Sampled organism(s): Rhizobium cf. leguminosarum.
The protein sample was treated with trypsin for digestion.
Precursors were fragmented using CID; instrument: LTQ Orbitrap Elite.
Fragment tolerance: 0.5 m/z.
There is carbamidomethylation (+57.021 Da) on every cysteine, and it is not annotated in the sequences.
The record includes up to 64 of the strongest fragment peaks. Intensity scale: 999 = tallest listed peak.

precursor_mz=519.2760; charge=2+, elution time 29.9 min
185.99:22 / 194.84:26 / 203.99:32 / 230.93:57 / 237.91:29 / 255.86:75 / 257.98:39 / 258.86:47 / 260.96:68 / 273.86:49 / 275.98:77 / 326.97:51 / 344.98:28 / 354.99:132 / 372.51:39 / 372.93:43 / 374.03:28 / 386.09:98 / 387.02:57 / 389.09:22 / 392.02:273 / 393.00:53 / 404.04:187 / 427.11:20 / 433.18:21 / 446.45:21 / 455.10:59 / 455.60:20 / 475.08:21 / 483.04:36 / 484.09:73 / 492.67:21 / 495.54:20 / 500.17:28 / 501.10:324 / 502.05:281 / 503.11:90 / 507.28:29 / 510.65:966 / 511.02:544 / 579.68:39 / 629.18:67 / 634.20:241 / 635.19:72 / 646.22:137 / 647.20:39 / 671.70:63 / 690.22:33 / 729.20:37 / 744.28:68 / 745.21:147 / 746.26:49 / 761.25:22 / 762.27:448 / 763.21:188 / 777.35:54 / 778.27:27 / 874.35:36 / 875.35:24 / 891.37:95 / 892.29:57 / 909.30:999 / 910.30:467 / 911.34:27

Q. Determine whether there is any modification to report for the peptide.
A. The answer is no.

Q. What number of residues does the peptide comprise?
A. Its length is 9 residues.

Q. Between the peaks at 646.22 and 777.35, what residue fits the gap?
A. For a gap of 131.13, the match is methionine (M), with residue mass 131.04.

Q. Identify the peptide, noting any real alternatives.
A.
- KFQLEMGGK	99%

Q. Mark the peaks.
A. 185.99 [y2-H2O], 203.99 [y2], 257.98 [b2-H2O], 275.98 [b2], 386.09 [b3-H2O], 392.02 [y4], 393.00 [y4 isotope], 404.04 [b3], 455.10 [y8++], 500.17 [b4-NH3], 511.02 [precursor-NH3++], 629.18 [b5-NH3], 634.20 [y6], 635.19 [y6 isotope], 646.22 [b5], 647.20 [b5 isotope], 744.28 [y7-H2O], 745.21 [y7-NH3], 746.26 [y7-NH3 isotope], 762.27 [y7], 763.21 [y7 isotope], 777.35 [b6], 778.27 [b6 isotope], 874.35 [b8-NH3], 875.35 [b8-NH3 isotope], 891.37 [b8], 909.30 [y8], 910.30 [y8 isotope]

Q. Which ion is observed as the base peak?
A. The m/z 909.30 peak is y8, meaning the last 8 residues (FQLEMGGK), charge 1+.

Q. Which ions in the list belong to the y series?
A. y2, y4, y6, y7 and y8.